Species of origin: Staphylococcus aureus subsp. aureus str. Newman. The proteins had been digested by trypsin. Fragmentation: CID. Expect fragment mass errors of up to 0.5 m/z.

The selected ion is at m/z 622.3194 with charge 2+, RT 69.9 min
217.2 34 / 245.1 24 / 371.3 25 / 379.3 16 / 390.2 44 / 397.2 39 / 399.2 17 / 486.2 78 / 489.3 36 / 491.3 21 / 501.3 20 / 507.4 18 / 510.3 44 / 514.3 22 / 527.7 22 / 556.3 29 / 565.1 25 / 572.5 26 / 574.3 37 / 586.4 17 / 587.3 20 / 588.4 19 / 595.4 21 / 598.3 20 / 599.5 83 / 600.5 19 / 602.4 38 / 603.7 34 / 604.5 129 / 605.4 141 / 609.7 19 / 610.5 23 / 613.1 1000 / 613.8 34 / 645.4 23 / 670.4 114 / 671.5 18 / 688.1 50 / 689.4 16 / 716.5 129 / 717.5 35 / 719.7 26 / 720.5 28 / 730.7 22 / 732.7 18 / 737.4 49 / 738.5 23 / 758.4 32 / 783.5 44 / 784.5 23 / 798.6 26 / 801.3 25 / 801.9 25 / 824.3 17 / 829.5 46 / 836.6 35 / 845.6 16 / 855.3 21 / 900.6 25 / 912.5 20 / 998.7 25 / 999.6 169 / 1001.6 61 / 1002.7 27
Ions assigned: y3+ at 399.2 | y4+ at 486.2 | y5+ at 599.5 | y6+ at 670.4 | y7+ at 783.5 | y9+ at 999.6 | b2+ at 245.1 | b5+ at 574.3 | b6+ at 645.4 | b7+ at 758.4 | b5-H2O+ at 556.3 | a2+ at 217.2 | prec-H2O++ at 613.1 | y5+ 13C at 600.5 | y6+ 13C at 671.5 | y7+ 13C at 784.5
First choice: MLSEIAISDEK(+8)
Estimated confidence: near certain
Chemical formula: C46[13C]6H90N10[15N]2O20S
Theoretical neutral mass: 1242.6257 Da
Matched intensity: 52%
Bond coverage: 6 of 10
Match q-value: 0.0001
Protein's organism: Staphylococcus aureus
Residues whose order the peaks leave open: M1-L2, S3-E4, D9-K11